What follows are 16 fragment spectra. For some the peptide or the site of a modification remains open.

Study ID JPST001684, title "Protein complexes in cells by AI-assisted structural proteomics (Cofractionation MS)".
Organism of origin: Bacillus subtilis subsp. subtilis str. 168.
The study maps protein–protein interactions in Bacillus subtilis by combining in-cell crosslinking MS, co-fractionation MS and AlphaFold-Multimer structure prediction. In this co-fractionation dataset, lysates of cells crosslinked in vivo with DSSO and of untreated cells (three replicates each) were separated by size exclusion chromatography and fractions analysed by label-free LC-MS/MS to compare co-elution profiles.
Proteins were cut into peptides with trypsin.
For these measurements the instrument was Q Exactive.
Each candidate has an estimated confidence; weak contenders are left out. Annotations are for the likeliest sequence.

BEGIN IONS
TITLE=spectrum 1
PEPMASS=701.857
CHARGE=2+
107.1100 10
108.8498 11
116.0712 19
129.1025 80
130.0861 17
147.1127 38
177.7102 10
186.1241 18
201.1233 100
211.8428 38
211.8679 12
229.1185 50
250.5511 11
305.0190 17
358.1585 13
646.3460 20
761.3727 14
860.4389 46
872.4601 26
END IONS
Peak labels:
m/z 147.1127: y1 +K
m/z 646.3460: y5
m/z 761.3727: y6 +D
m/z 860.4389: y7 +V
m/z 229.1185: b2 +DL
m/z 358.1585: b3 +E
m/z 129.1025: y1-H2O
m/z 130.0861: y1-NH3
m/z 201.1233: a2
m/z 186.1241: GK internal
Candidates, best first:
  DLEGKVDE(+14.02)EQVK [uncertain, 40%]
  DLEGKVDEE(+14.02)QVK [uncertain, 40%]
The doubt is over which residue is modified.
Protein: Chaperone protein DnaK (dnaK, P17820)

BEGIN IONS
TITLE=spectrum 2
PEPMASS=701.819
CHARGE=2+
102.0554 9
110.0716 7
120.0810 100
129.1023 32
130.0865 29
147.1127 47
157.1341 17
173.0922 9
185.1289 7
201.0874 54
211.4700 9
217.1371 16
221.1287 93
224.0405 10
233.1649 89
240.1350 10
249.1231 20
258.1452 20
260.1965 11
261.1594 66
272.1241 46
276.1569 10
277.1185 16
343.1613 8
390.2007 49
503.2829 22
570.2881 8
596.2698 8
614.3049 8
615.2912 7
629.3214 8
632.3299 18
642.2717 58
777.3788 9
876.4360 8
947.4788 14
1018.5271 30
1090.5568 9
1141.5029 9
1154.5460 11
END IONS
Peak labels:
m/z 147.1127: y1 +K
m/z 276.1569: y2 +E
m/z 632.3299: y5 +ELN
m/z 261.1594: b2 +LF
m/z 390.2007: b3 +E
m/z 503.2829: b4 +I
m/z 642.2717: b5 +D(+23.96)
m/z 129.1023: y1-H2O
m/z 130.0865: y1-NH3
m/z 258.1452: y2-H2O
m/z 614.3049: y5-H2O
m/z 615.2912: y5-NH3
m/z 233.1649: a2
m/z 249.1231: FE-CO internal
m/z 277.1185: FE internal
m/z 102.0554: imm(E)
m/z 120.0810: imm(F)
Candidates, best first:
  LFEIDEELNEK, carrying an aluminium ion in place of three protons (+23.958 Da) at an undetermined site [probable, 90%]
Protein: Polyribonucleotide nucleotidyltransferase (pnp, P50849)

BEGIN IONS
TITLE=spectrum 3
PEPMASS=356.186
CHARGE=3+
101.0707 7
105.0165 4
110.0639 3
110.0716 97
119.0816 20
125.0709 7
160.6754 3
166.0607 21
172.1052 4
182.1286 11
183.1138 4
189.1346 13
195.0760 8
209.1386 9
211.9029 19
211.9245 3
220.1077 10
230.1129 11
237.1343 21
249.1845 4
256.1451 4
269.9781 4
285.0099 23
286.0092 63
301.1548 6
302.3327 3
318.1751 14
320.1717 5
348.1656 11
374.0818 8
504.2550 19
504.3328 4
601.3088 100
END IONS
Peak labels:
m/z 189.1346: y1 +R(+14.02)
m/z 318.1751: y2 +E
m/z 504.2550: y3 +W
m/z 601.3088: y4 +P
m/z 301.1548: y4++
m/z 230.1129: b2 +TQ
m/z 172.1052: y1-NH3
m/z 209.1386: VH-CO internal
m/z 237.1343: VH internal
m/z 101.0707: imm(Q)
m/z 110.0716: imm(H)
Candidates, best first:
  TQVHPWER(+14.02) [probable, 85%]
  TQVHPWE(+14.02)R [outside chance, 5%]
The doubt is over which residue is modified.
Chemical formula: C48H71N15O13
Calculated mass: 1065.5356 Da
Protein: Glutamine synthetase (glnA, P12425)

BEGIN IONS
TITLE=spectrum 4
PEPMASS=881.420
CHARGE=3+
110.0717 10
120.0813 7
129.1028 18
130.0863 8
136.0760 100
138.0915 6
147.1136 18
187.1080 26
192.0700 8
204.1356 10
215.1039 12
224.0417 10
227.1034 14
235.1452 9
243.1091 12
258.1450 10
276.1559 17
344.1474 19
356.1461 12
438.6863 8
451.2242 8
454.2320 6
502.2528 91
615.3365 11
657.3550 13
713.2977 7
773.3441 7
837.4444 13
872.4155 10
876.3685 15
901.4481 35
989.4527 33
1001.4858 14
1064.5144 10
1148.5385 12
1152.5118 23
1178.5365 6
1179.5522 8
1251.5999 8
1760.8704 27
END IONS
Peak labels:
m/z 147.1136: y1 +K
m/z 276.1559: y2 +E
m/z 502.2528: y4 +PE
m/z 615.3365: y5 +L
m/z 1001.4858: y8 +EEQ
m/z 1148.5385: y9 +F
m/z 713.2977: b7
m/z 876.3685: b8 +Y
m/z 438.6863: b8++
m/z 989.4527: b9 +I
m/z 1152.5118: b10 +Y
m/z 1251.5999: b11 +V
m/z 129.1028: y1-H2O
m/z 130.0863: y1-NH3
m/z 258.1450: y2-H2O
m/z 227.1034: PE internal
m/z 243.1091: NQ internal
m/z 356.1461: PEE internal
m/z 110.0717: imm(H)
m/z 120.0813: imm(F)
m/z 136.0760: imm(Y)
Candidates, best first:
  M(+15.99)HGLGNSYIYVNQFEEQLPEEK via the M+1 peak [favoured, 80%]
  MH(+15.99)GLGNSYIYVNQFEEQLPEEK via the M+1 peak [outside chance, 5%]
The doubt is over which residue is modified.
Protein: Diaminopimelate epimerase (dapF, O32114)

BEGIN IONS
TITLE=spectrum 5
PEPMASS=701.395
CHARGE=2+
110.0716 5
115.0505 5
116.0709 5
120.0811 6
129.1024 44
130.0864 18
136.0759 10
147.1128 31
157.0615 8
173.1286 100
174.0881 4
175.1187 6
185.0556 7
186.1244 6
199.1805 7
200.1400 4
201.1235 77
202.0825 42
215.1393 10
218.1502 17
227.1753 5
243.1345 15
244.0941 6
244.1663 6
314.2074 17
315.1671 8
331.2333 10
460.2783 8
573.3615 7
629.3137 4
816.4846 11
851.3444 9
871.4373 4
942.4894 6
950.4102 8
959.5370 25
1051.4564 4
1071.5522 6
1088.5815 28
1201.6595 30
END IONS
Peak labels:
m/z 147.1128: y1 +K
m/z 218.1502: y2 +A
m/z 331.2333: y3 +L
m/z 460.2783: y4 +E
m/z 573.3615: y5 +I
m/z 816.4846: y7 +DK
m/z 959.5370: y8 +E(+14.02)
m/z 1088.5815: y9 +E
m/z 1201.6595: y10 +L
m/z 201.1235: b2 +SL
m/z 314.2074: b3 +L
m/z 1071.5522: b9
m/z 129.1024: y1-H2O
m/z 130.0864: y1-NH3
m/z 200.1400: y2-H2O
m/z 173.1286: a2
m/z 199.1805: LL-CO internal
m/z 215.1393: LE-CO internal
m/z 227.1753: LL internal
m/z 243.1345: LE internal
Candidates, best first:
  SLLEE(+14.02)DKIELAK [probable, 85%]
Chemical formula: C62H108N14O22
Calculated mass: 1400.7763 Da
Protein: Phosphoglycerate kinase (pgk, P40924)

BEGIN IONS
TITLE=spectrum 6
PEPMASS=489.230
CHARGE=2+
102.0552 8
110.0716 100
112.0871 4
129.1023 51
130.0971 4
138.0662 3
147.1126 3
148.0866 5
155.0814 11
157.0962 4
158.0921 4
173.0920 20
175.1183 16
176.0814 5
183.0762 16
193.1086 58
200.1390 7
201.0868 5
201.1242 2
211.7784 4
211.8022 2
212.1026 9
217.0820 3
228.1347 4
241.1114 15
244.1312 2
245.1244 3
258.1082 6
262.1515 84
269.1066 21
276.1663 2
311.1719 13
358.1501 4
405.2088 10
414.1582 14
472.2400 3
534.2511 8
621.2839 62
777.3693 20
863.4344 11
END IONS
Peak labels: no assignments
Candidates, best first: no confident match

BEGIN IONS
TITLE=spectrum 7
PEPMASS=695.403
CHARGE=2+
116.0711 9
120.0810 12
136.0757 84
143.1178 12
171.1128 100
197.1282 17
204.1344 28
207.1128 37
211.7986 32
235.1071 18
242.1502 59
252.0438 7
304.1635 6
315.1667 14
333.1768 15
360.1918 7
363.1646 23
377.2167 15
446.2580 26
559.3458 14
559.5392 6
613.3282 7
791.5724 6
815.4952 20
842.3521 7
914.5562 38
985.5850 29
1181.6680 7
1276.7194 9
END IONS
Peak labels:
m/z 204.1344: y2 +GK
m/z 333.1768: y3 +E
m/z 446.2580: y4 +L
m/z 559.3458: y5 +L
m/z 815.4952: y7 +E(+14.02)L
m/z 914.5562: y8 +V
m/z 985.5850: y9 +A
m/z 1276.7194: y12 +GAY
m/z 171.1128: b2 +LG
m/z 242.1502: b3 +A
m/z 315.1667: y3-H2O
m/z 143.1178: a2
m/z 207.1128: AY-CO internal
m/z 235.1071: AY internal
m/z 363.1646: GAYA internal
m/z 136.0757: imm(Y)
Candidates, best first:
  LGAYAVE(+14.02)LLLEGK [probable, 90%]
Chemical formula: C65H108N14O19
Calculated mass: 1388.7915 Da
Protein: ATP-dependent 6-phosphofructokinase (pfkA, O34529)

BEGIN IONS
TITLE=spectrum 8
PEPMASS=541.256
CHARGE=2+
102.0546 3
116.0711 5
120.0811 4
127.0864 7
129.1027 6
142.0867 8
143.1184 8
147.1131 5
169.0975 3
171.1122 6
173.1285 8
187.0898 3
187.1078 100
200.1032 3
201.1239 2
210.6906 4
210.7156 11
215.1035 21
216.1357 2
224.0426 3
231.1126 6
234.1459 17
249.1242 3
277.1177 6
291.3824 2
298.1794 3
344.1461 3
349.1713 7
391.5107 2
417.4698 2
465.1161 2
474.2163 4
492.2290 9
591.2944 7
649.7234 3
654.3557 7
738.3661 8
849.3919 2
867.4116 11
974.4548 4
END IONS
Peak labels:
m/z 147.1131: y1 +K
m/z 234.1459: y2 +S
m/z 349.1713: y3 +D
m/z 492.2290: y4 +E(+14.02)
m/z 591.2944: y5 +V
m/z 738.3661: y6 +F
m/z 867.4116: y7 +E
m/z 215.1035: b2 +DV
m/z 344.1461: b3 +E
m/z 129.1027: y1-H2O
m/z 216.1357: y2-H2O
m/z 474.2163: y4-H2O
m/z 849.3919: y7-H2O
m/z 187.1078: a2
m/z 249.1242: EF-CO internal
m/z 277.1177: EF internal
m/z 102.0546: imm(E)
m/z 120.0811: imm(F)
Candidates, best first:
  DVEFVE(+14.02)DSK [probable, 85%]
Chemical formula: C47H72N10O19
Calculated mass: 1080.4975 Da
Protein: Small ribosomal subunit protein uS8 (rpsH, P12879)

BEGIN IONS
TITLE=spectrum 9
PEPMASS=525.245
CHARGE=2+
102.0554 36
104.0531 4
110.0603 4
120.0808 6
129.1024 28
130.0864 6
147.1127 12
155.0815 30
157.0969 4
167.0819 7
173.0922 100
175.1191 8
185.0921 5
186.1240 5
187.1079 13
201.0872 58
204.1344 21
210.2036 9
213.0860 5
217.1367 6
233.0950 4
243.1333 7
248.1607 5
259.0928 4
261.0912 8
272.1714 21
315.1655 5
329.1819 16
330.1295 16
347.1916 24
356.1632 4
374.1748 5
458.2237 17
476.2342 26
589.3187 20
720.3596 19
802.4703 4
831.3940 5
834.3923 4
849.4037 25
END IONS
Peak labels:
m/z 147.1127: y1 +K
m/z 204.1344: y2 +G
m/z 347.1916: y3 +E(+14.02)
m/z 476.2342: y4 +E
m/z 589.3187: y5 +I
m/z 720.3596: y6 +M
m/z 849.4037: y7 +E
m/z 201.0872: b2 +AE
m/z 330.1295: b3 +E
m/z 129.1024: y1-H2O
m/z 130.0864: y1-NH3
m/z 186.1240: y2-H2O
m/z 187.1079: y2-NH3
m/z 329.1819: y3-H2O
m/z 458.2237: y4-H2O
m/z 831.3940: y7-H2O
m/z 173.0922: a2
m/z 233.0950: EM-CO internal
m/z 243.1333: IE internal
m/z 259.0928: EE internal
m/z 261.0912: EM internal
m/z 356.1632: EMI-H2O internal
m/z 374.1748: EMI internal
m/z 102.0554: imm(E)
m/z 104.0531: imm(M)
Candidates, best first:
  AEEMIEE(+14.02)GK [probable, 85%]
Chemical formula: C43H72N10O18S
Calculated mass: 1048.4747 Da
Protein: Transaldolase (tal, P19669)

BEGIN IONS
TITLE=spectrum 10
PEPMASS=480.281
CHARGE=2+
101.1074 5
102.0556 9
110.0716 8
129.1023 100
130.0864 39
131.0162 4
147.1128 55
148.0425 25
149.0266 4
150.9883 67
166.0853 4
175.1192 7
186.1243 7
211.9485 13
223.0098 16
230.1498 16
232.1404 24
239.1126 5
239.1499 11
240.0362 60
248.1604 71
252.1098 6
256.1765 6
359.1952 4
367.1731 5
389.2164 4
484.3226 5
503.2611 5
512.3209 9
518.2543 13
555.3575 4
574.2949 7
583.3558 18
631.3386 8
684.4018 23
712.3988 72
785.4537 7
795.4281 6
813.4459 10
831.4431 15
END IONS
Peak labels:
m/z 147.1128: y1 +K
m/z 248.1604: y2 +T
m/z 256.1765: b2 +VR
m/z 512.3209: b4 +E(+14.02)I
m/z 583.3558: b5 +A
m/z 712.3988: b6 +E
m/z 813.4459: b7 +T
m/z 129.1023: y1-H2O
m/z 130.0864: y1-NH3
m/z 230.1498: y2-H2O
m/z 359.1952: y3-H2O
m/z 239.1499: b2-NH3
m/z 795.4281: b7-H2O
m/z 484.3226: a4
m/z 555.3575: a5
m/z 684.4018: a6
m/z 785.4537: a7
m/z 101.1074: imm(K)
m/z 102.0556: imm(E)
Candidates, best first:
  VRE(+14.02)IAETK [probable, 85%]
Chemical formula: C41H74N12O14
Calculated mass: 958.5447 Da
Protein: Large ribosomal subunit protein uL11 (rplK, Q06796)

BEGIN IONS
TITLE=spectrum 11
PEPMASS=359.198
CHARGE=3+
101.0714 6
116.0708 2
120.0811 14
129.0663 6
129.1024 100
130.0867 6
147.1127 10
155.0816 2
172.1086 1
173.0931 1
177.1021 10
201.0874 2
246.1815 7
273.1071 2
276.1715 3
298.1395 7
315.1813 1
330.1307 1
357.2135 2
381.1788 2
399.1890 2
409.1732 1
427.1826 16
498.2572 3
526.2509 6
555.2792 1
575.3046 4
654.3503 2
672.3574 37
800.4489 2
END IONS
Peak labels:
m/z 147.1127: y1 +K
m/z 246.1815: y2 +V
m/z 575.3046: y5 +GE(+14.02)E
m/z 672.3574: y6 +P
m/z 800.4489: y7 +K
m/z 129.0663: b2 +AG
m/z 129.1024: y1-H2O
m/z 130.0867: y1-NH3
m/z 357.2135: y3-H2O
m/z 654.3503: y6-H2O
m/z 101.0714: a2
m/z 298.1395: PGE(+14.02) internal
m/z 330.1307: GE(+14.02)E internal
m/z 427.1826: PGE(+14.02)E internal
m/z 526.2509: PGE(+14.02)EV internal
m/z 120.0811: imm(F)
Candidates, best first:
  AGFKPGE(+14.02)EVK [favoured, 80%]
  AGFKPGEE(+14.02)VK [outside chance, 10%]
The doubt is over which residue is modified.
Protein: Enolase (eno, P37869)

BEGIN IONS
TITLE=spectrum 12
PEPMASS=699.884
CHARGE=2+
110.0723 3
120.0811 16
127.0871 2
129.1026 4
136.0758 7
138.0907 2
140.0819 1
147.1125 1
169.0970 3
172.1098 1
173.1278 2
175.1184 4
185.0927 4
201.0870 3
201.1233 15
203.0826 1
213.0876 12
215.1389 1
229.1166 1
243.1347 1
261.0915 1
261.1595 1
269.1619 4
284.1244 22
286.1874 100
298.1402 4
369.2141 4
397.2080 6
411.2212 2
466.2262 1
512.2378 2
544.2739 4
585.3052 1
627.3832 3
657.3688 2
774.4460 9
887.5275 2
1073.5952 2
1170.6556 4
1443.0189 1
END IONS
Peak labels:
m/z 286.1874: y2 +PR(+14.02)
m/z 627.3832: y5 +IID
m/z 774.4460: y6 +F
m/z 887.5275: y7 +L
m/z 1073.5952: y9 +DA
m/z 1170.6556: y10 +P
m/z 229.1166: b2 +DL
m/z 512.2378: b5 +PDA
m/z 172.1098: y1-NH3
m/z 269.1619: y2-NH3
m/z 201.1233: a2
m/z 185.0927: PD-CO internal
m/z 213.0876: PD internal
m/z 261.1595: LF internal
m/z 284.1244: PDA internal
m/z 397.2080: LPDA internal
m/z 544.2739: PDALF internal
m/z 120.0811: imm(F)
Candidates, best first:
  DLPDALFIIDPR(+14.02) [favoured, 75%]

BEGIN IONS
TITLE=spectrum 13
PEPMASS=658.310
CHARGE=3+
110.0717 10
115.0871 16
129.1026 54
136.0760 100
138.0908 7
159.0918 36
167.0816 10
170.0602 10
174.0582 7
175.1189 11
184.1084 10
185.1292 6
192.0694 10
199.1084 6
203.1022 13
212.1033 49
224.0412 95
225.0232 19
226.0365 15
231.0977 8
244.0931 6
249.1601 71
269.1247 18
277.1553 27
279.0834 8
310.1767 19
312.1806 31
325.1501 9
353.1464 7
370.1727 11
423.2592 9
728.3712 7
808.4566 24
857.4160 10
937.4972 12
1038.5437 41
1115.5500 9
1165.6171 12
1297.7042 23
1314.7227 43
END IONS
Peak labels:
m/z 175.1189: y1 +R
m/z 312.1806: y2 +H
m/z 728.3712: y6
m/z 857.4160: y7 +E
m/z 110.0717: imm(H)
m/z 159.0918: imm(W)
Candidates, best first:
  WC[+71.0371]GAN[+0.9840]GIDKVETLSDHR [uncertain, 45%]

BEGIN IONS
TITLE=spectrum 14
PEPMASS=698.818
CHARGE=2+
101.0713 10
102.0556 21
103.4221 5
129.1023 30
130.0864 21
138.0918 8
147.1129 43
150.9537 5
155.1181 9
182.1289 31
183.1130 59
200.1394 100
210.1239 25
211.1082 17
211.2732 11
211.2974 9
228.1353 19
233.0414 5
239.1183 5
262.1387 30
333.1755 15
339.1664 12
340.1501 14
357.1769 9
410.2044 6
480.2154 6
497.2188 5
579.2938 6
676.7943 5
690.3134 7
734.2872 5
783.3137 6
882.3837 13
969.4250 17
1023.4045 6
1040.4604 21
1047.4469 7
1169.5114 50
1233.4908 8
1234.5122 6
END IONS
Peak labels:
m/z 147.1129: y1 +K
m/z 262.1387: y2 +D
m/z 333.1755: y3 +A
m/z 783.3137: y7
m/z 882.3837: y8 +V
m/z 969.4250: y9 +S
m/z 1040.4604: y10 +A
m/z 1169.5114: y11 +E
m/z 228.1353: b2 +QV
m/z 357.1769: b3 +E
m/z 129.1023: y1-H2O
m/z 130.0864: y1-NH3
m/z 210.1239: b2-H2O
m/z 211.1082: b2-NH3
m/z 339.1664: b3-H2O
m/z 340.1501: b3-NH3
m/z 410.2044: b4-H2O
m/z 1047.4469: b10-NH3
m/z 1233.4908: b12-NH3
m/z 101.0713: a1
m/z 200.1394: a2
m/z 690.3134: parent-NH3++
m/z 102.0556: imm(E)
Candidates, best first:
  QVEASVANNEADK with a sodium ion in place of a proton (+21.982 Da); the site is not settled [probable, 90%]
Protein: Small ribosomal subunit protein bS20 (rpsT, P21477)

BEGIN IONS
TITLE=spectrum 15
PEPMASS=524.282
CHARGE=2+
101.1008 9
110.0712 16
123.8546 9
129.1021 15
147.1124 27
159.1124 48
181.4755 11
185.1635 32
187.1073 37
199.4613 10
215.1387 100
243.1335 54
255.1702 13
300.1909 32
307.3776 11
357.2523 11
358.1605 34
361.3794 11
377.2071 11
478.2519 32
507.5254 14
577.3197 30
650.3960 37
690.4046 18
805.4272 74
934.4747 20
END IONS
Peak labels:
m/z 147.1124: y1 +K
m/z 377.2071: y3 +SE(+14.02)
m/z 478.2519: y4 +T
m/z 577.3197: y5 +V
m/z 690.4046: y6 +I
m/z 805.4272: y7 +D
m/z 934.4747: y8 +E
m/z 243.1335: b2 +IE
m/z 358.1605: b3 +D
m/z 129.1021: y1-H2O
m/z 215.1387: a2
Candidates, best first:
  IEDIVTSE(+14.02)K [probable, 85%]
Chemical formula: C45H78N10O18
Calculated mass: 1046.5496 Da
Protein: Citrate synthase 2 (citZ, P39120)

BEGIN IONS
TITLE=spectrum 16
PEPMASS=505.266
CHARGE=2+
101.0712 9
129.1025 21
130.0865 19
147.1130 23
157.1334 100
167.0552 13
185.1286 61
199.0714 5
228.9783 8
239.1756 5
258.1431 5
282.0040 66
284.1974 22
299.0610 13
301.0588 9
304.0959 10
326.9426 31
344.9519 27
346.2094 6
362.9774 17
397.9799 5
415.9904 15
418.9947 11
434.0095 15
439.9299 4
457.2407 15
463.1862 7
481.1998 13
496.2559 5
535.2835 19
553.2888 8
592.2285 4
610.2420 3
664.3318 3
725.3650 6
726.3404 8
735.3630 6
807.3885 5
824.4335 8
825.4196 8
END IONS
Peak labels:
m/z 147.1130: y1 +K
m/z 346.2094: y3 +AQ
m/z 726.3404: y6 +VQE(+23.96)
m/z 185.1286: b2 +AI
m/z 284.1974: b3 +V
m/z 664.3318: b6 +VQE(+23.96)
m/z 735.3630: b7 +A
m/z 129.1025: y1-H2O
m/z 130.0865: y1-NH3
m/z 258.1431: y2-NH3
m/z 481.1998: y4-H2O
m/z 610.2420: y5-NH3
m/z 807.3885: y7-H2O
m/z 157.1334: a2
m/z 101.0712: imm(Q)
Candidates, best first:
  AIVVQEAQK + an aluminium ion in place of three protons (+23.958 Da) (site open) [probable, 90%]
Protein: Pyruvate dehydrogenase E1 component subunit beta (pdhB, P21882)